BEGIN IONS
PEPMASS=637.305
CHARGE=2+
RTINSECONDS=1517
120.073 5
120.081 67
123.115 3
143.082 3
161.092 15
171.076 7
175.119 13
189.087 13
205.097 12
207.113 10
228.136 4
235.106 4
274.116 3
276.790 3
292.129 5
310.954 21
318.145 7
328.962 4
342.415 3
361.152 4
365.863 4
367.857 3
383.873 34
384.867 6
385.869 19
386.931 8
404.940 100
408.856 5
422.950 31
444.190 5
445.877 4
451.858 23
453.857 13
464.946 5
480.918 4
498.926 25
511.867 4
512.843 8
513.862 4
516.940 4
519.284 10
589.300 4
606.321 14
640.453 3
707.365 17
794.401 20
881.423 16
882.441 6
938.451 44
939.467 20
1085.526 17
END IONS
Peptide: TSFGSSTSGSTVR [0.99]
Modified residues: none
Explained intensity: 39%
Protein: UBA domain-containing protein (PTSG_09002, F2ULX5)
Protein positions: 3564-3576
Organism: Salpingoeca rosetta
Peaks accounted for: 120.08 (imm. F) | 938.45 (y10+) | 794.40 (y8+) | 707.37 (y7+) | 1085.53 (y11+) | 881.42 (y9+) | 161.09 (a2+) | 606.32 (y6+) | 175.12 (y1+) | 189.09 (b2+) | 519.28 (y5+) | 318.15 (b3-H2O+) | 171.08 (b2-H2O+) | 292.13 (int SFG) | 589.30 (y6-NH3+)

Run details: Peptides were produced with trypsin as the protease.